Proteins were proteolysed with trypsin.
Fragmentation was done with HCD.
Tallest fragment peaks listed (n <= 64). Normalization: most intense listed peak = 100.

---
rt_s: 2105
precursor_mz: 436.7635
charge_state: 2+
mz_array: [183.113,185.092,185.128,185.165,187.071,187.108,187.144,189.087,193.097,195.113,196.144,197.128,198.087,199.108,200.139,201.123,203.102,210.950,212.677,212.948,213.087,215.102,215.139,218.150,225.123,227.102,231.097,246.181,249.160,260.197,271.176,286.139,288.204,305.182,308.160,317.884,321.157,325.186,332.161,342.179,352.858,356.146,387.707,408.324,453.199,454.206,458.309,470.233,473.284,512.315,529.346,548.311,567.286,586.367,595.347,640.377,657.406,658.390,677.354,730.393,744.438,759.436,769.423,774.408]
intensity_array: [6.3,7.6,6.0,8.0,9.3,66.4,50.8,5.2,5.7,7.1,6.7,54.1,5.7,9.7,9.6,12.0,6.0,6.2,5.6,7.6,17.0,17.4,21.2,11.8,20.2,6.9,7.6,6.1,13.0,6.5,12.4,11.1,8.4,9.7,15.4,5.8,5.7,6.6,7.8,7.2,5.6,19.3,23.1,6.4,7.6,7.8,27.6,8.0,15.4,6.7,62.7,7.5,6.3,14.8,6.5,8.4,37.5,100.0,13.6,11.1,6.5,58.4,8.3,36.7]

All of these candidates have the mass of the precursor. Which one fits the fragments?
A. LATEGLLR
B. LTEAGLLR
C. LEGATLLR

The answer is LTEAGLLR, option B. b and y ion matches: 4 for A, 6 for B and 2 for C.

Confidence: 99%
Marked peaks: a2 at 187.144, b2-18 at 197.128, TE-28 internal at 203.102, TE-18 internal at 213.087, b2 at 215.139, TE internal at 231.097, y2-17 at 271.176, y2 at 288.204, y4 at 458.309, y5-17 at 512.315, y5 at 529.346, y6-18 at 640.377, y6 at 658.390, y7 at 759.436